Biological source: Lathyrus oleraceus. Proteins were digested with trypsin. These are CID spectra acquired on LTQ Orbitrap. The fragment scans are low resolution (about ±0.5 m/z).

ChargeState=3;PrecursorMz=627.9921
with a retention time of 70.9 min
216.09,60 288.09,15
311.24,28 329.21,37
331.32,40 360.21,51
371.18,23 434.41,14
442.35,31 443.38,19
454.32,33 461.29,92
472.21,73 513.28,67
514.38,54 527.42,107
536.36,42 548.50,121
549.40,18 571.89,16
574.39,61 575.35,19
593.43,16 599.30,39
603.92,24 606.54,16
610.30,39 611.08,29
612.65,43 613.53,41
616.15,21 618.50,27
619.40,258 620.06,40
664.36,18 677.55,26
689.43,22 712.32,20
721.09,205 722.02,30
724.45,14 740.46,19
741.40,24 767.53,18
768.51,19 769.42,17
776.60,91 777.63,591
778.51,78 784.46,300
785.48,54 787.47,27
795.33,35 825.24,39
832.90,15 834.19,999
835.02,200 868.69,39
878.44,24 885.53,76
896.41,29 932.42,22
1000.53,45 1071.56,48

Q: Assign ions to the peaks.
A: 331.32 y3 +LAK; 574.39 y5 +KD; 689.43 y6 +D; 548.50 y9^2 +YGW; 677.55 y11^2 +EE; 721.09 y12^2 +S; 777.63 y13^2 +L; 834.19 y14^2 +I; 216.09 b2 +SK; 329.21 b3 +I; 442.35 b4 +L; 787.47 b7 +SEE; 776.60 b13^2; 868.69 b15^2 +LA; 311.24 b3-18; 575.35 y5+i

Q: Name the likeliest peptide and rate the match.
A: SKILSEEYGWDKDLAK - 99%

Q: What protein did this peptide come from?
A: Pre-tRNA nuclear export protein (KIW84_010203, A0A9D5BB72, Pisum sativum), residues 676 to 691; number of other genes with the same peptide: 3.

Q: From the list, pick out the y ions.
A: y3, y5, y6, y9, y11, y12, y13 and y14.

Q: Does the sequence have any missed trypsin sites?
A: No cut occurred after K2 and K12, so the count is 2.